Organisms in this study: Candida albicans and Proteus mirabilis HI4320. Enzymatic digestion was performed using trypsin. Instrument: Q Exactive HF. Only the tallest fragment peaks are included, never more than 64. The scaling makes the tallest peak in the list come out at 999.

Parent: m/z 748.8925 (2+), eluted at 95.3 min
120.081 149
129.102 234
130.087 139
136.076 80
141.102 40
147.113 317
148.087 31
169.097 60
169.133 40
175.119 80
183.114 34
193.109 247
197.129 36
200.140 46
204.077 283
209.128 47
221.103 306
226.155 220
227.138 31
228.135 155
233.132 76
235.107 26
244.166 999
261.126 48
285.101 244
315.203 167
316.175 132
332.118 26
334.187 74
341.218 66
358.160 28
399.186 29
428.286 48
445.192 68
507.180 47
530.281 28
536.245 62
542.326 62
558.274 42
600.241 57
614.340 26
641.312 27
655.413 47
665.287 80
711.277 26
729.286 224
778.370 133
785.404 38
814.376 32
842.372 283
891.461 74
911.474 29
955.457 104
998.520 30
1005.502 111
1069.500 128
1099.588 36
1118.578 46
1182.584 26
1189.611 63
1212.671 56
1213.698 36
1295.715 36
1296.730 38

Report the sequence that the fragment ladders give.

Precursor neutral mass is 1495.770 Da (m/z 748.8925, charge state 2+).

y ions in order from the C-terminus, measured from water plus a proton (19.018):
y1 147.113: +128.095 = K
y2 244.166: +97.053 = P
y3 315.203: +71.037 = A
y4 428.286: +113.083 = L/I
y5 542.326: +114.040 = N
y6 655.413: +113.087 = L/I
y? 1099.588: +444.175 = a stretch that the mass alone does not identify
y? 1212.671: +113.083 = L/I
Interval from the last y ion to the full peptide (MH+): 284.11 = tentatively H + M(+15.99), order unknown

b ladder as read from the N-terminus, with a proton (1.007) as the base:
b2 285.101: +284.094 = tentatively H + M(+15.99), order unknown
b? 600.241: +315.140 = tentatively E + W, order unknown
b? 729.286: +129.045 = E
b? 842.372: +113.086 = L/I
b? 955.457: +113.085 = L/I
b? 1069.500: +114.043 = N
b? 1182.584: +113.084 = L/I
MH+ minus water minus the last b ion: 296.18 = a stretch that the mass alone does not identify

Given the precursor mass, the b ion at 600.241 and the y ion at 1099.588 break bonds that are 202.04 apart: tentatively D + S, order unknown

The steps fix <gap 284.094>L<gap 202.04>ELLNLAPK, where a mass stands for residues that they leave open. Any L could be I.

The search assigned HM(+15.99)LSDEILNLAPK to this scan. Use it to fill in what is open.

Gap 284.094 -> HM(+15.99) (284.094)
Gap 202.04 -> SD (202.059)
The peptide's calculated mass is 1495.770 Da.

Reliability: 99%
Labelled peaks:
129.10: y(1)-H2O
130.09: y(1)-NH3
141.10: AP-CO internal
147.11: y(1)
169.10: AP internal
200.14: LN-CO internal
221.10: b(2)-CH4SO
226.16: y(2)-H2O
227.14: y(2)-NH3
228.14: LN internal
233.13: M(+15.99)L-CO internal
244.17: y(2)
261.13: M(+15.99)L internal
285.10: b(2)
315.20: y(3)
334.19: b(3)-CH4SO
341.22: ILN internal
358.16: DEI internal
428.29: y(4)
445.19: LSDE internal
536.25: b(5)-CH4SO
542.33: y(5)
600.24: b(5)
655.41: y(6)
665.29: b(6)-CH4SO
711.28: b(6)-H2O
729.29: b(6)
778.37: b(7)-CH4SO
814.38: a(7)
842.37: b(7)
891.46: b(8)-CH4SO
955.46: b(8)
1005.50: b(9)-CH4SO
1069.50: b(9)
1099.59: y(10)
1118.58: b(10)-CH4SO
1182.58: b(10)
1212.67: y(11)
1295.72: y(12)-CH4SO